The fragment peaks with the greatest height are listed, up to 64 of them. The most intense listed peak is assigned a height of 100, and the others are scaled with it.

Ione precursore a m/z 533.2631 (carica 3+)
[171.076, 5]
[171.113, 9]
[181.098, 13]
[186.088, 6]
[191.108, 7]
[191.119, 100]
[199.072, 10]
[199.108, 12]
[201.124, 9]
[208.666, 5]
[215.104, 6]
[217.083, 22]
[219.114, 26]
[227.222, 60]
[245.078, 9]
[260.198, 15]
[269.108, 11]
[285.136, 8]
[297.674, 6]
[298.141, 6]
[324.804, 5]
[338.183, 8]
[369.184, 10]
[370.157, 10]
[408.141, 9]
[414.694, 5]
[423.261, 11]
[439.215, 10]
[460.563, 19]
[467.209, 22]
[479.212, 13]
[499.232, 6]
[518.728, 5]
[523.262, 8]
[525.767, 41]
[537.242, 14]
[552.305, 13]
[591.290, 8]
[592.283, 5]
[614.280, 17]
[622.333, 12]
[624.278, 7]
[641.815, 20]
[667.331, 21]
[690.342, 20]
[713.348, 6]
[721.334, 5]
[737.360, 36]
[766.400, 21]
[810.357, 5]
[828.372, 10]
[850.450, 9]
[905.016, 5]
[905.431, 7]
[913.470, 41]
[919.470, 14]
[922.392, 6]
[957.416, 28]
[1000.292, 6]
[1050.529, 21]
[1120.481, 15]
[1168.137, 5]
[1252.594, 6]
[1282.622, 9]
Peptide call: FAPTMHFVDEYLK
Estimated confidence: 99%
Mods: none | Chemical formula: C76H108N16O20S | Calculated monoisotopic mass: 1596.7647 Da | Precursor mass error: +1.8 ppm | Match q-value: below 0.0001 | Protein: Inositol 1,4,5-trisphosphate receptor (itpr2, A0A8M9PQQ3) | Organism: Danio rerio | Precursor neutral mass: 1596.767 Da | Order not shown by the fragments: F1-A2, L12-K13
Matched peaks: {"y2": 260.198, "y3": 423.261, "y4": 552.305, "y5": 667.331, "y6": 766.400, "y7": 913.470, "y8": 1050.529, "y8^2+": 525.767, "y9^2+": 591.290, "y10": 1282.622, "y10^2+": 641.815, "y11^2+": 690.342, "y11^3+": 460.563, "b2": 219.114, "a2": 191.119, "TMH internal": 370.157, "DEY internal": 408.141, "PTMH internal": 467.209, "HFVD internal": 499.232, "PTMHF internal": 614.280, "PTMHFV internal": 713.348}

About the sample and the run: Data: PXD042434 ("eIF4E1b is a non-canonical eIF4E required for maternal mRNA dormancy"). The sample under study is from Danio rerio. Proteolysis was carried out with trypsin. Precursor fragmentation: HCD.